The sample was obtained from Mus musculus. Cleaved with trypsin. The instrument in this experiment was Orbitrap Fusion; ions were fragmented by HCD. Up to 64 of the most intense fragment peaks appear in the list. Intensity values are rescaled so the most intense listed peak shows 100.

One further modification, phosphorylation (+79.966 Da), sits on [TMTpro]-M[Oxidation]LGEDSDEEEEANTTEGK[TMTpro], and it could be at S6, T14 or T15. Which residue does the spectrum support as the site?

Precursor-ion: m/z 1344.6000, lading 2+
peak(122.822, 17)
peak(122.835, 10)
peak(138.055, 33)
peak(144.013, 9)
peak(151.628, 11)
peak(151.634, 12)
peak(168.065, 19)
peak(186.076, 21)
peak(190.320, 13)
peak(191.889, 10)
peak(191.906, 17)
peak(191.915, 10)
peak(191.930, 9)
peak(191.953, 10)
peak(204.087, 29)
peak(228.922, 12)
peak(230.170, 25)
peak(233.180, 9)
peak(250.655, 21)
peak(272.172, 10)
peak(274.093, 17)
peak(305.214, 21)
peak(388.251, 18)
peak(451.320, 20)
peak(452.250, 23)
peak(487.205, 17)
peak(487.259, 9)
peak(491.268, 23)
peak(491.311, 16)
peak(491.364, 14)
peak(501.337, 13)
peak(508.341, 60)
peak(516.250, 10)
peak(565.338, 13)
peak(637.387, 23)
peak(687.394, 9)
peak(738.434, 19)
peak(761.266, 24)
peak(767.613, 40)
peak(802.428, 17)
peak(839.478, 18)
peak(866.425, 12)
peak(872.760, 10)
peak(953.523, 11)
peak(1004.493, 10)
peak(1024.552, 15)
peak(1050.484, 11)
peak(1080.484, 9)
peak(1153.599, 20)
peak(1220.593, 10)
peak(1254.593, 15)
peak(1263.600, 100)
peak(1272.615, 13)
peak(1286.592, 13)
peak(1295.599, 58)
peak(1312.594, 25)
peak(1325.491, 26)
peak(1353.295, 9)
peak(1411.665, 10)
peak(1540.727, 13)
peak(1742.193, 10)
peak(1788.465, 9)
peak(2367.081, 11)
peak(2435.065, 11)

Assigned site S6: [TMTpro]-M[Oxidation]LGEDS[Phospho]DEEEEANTTEGK[TMTpro]. The evidence from y5 at 839.478, y7 at 1024.552 and y8 at 1153.599 fits S6 and not T14. Localization to S6 is in line with y4 at 738.434, y5 at 839.478 and y8 at 1153.599; localization to T15 is not.

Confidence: 0.99
What each peak is: tag ion = 305.214 | y1 = 451.320 | b1 = 452.250 | y2-NH3 = 491.311 | b2-CH4SO = 501.337 | y2 = 508.341 | b2 = 565.338 | y3 = 637.387 | b4-CH4SO = 687.394 | y4 = 738.434 | b5-CH4SO = 802.428 | y5 = 839.478 | b5 = 866.425 | y6 = 953.523 | y7 = 1024.552 | b7-H3PO4 = 1050.484 | y8 = 1153.599 | parent-H3PO4²⁺ = 1295.599 | parent-CH4SO²⁺ = 1312.594 | y11 = 1540.727